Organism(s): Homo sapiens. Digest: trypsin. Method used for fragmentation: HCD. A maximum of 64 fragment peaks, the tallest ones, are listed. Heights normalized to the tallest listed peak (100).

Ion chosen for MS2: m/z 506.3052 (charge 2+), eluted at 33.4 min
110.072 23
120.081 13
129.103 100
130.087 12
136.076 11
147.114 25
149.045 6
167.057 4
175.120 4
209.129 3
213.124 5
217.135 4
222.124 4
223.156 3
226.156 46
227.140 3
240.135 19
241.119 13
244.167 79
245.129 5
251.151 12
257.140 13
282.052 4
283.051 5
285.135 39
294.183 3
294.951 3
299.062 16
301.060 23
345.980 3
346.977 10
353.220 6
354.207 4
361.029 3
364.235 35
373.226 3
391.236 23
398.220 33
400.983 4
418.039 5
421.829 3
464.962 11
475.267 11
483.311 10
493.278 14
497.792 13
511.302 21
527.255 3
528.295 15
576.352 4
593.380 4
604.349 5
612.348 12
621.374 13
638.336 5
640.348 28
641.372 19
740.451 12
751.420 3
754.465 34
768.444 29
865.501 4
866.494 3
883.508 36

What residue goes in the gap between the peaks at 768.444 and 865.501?
Observed difference: 97.057. Matching residue: proline (P). Residue mass: 97.053.

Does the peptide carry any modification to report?
None.

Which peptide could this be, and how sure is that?
- KEILHFPK (almost certain)

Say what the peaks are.
147.114 -> y1 +K, 244.167 -> y2 +P, 391.236 -> y3 +F, 528.295 -> y4 +H, 754.465 -> y6 +IL, 883.508 -> y7 +E, 621.374 -> b5, 768.444 -> b6 +F, 865.501 -> b7 +P, 129.103 -> y1-H2O, 130.087 -> y1-NH3, 226.156 -> y2-H2O, 227.140 -> y2-NH3, 373.226 -> y3-H2O, 240.135 -> b2-H2O, 241.119 -> b2-NH3, 353.220 -> b3-H2O, 354.207 -> b3-NH3, 604.349 -> b5-NH3, 751.420 -> b6-NH3, 593.380 -> a5, 740.451 -> a6, 497.792 -> parent-NH3(2+), 217.135 -> int. FP-CO, 223.156 -> int. LH-CO, 245.129 -> int. FP, 251.151 -> int. LH, 257.140 -> int. HF-CO, 285.135 -> int. HF, 364.235 -> int. ILH, 398.220 -> int. LHF, 493.278 -> int. EILH, 511.302 -> int. ILHF, 110.072 -> imm H, 120.081 -> imm F

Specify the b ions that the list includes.
b5, b6 and b7.

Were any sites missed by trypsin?
After K1; 1 in total.

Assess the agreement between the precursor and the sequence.
The calculated value is m/z 506.3029, and the resulting error is +4.5 ppm.

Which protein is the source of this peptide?
E3 ubiquitin-protein ligase TRIM32 (TRIM32, Q13049), residues 597 to 604.